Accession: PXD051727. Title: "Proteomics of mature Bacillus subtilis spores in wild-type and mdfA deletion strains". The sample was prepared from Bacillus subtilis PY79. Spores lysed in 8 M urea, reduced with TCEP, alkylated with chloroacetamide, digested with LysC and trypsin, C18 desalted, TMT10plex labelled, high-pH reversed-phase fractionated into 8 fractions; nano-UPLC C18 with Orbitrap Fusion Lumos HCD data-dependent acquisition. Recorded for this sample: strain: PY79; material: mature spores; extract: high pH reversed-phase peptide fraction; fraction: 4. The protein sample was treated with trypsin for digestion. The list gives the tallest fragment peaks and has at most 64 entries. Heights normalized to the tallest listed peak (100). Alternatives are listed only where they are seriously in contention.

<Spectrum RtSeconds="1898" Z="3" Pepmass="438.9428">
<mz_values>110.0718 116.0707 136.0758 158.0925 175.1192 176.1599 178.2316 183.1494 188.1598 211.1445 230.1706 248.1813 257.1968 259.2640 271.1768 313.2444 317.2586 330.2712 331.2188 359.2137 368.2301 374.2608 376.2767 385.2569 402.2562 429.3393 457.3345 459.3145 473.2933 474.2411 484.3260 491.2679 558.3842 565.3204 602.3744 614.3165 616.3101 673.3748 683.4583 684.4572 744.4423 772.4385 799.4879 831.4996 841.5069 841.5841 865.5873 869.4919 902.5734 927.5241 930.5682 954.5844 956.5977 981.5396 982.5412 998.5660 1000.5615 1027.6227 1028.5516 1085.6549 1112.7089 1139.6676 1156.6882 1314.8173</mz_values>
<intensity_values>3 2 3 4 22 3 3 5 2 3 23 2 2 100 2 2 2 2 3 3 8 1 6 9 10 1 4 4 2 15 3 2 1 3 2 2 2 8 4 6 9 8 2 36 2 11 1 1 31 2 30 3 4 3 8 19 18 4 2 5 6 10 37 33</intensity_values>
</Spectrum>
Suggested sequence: (tmt)-EN(deam)K(tmt)VPLR (prob. 0.99)
Modifications: a TMT 6/10/11-plex tag on the N-terminus, deamidation on N2 and a TMT 6/10/11-plex tag on K3
Theoretical neutral mass: 1313.8073 Da
Cleavages seen: 6 of 6
Source protein: Uncharacterized FAD-linked oxidoreductase YvdP (yvdP, O06997)
Protein positions: 54-60
Protein's organism: Bacillus subtilis
Residues whose order the peaks leave open: none
Annotation:
158.0925  y1-NH3
175.1192  y1
230.1706  cleaved tag
271.1768  y2-NH3
331.2188  a1
359.2137  b1
368.2301  y3-NH3
385.2569  y3
474.2411  b2
484.3260  y4
831.4996  b3
841.5841  y5
902.5734  a4
930.5682  b4
1027.6227  b5
1314.8173  parent